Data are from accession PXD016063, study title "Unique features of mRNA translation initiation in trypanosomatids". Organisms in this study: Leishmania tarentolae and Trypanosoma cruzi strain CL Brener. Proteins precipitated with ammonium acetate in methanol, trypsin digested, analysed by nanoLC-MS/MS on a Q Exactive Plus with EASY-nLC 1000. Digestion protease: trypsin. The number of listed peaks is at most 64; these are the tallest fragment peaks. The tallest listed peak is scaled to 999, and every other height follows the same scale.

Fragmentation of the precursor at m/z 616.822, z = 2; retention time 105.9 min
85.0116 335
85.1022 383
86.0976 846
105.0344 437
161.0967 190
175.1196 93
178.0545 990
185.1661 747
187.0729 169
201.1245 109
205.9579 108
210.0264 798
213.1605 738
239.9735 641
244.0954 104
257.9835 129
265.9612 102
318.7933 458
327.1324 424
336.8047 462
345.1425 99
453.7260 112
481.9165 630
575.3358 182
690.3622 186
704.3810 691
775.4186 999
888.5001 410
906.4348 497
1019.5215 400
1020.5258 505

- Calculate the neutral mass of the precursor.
  1231.629 Da, from (m/z − 1.00728) × 2.

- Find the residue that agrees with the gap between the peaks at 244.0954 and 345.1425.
  Between the peaks lies a gap of 101.0471, matching threonine (T), for which the residue mass is 101.0477.

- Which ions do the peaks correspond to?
  86.0976: immonium L/I
175.1196: y1+
187.0729: b2+
244.0954: b3+
327.1324: b4-H2O+
345.1425: b4+
704.3810: y6+
775.4186: y7+
888.5001: y8+

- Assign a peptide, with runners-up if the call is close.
  DAGTIAGMEVLR (0.99)